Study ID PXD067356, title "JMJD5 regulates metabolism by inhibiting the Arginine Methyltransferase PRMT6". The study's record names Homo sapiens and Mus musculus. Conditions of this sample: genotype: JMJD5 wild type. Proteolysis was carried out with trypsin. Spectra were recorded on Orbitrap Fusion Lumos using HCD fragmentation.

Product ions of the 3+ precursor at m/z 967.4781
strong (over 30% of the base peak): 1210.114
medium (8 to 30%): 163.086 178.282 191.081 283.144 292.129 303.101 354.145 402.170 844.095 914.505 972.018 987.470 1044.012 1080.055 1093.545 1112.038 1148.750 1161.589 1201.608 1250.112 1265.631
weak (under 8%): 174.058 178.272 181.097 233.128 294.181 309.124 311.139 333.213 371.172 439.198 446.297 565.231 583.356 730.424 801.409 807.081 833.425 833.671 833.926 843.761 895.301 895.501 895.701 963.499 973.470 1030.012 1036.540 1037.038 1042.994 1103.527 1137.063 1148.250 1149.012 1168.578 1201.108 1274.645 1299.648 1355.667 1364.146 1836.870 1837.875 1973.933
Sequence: [Carbamyl]-FYQPYSEDTQQQIIRETFHLVSK
Posterior probability: 0.85
Lower-ranked matches: none found
Modified residues: carbamylation on the N-terminus | Monoisotopic mass: 2899.4141 Da | Explained intensity: 48% | Cleavages seen: 12 of 22 | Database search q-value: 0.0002 | Neutral mass: 2899.412 Da
Ions assigned:
- 1210.114: y20^2
- 1080.055: y18^2
- 292.129: YQ internal
- 163.086: a1
- 1201.608: y20-NH3^2
- 354.145: b2
- 191.081: b1
- 1265.631: y21-NH3^2
- 1161.589: y19^2
- 914.505: y15^2
- 972.018: y16^2
- 807.081: y20^3
- 1201.108: y20-H2O^2
- 1037.038: y17^2 iso1
- 583.356: y5
- 446.297: y4
- 333.213: y3
- 1036.540: y17^2
- 963.499: y16-NH3^2
- 1355.667: y22^2
- 730.424: y6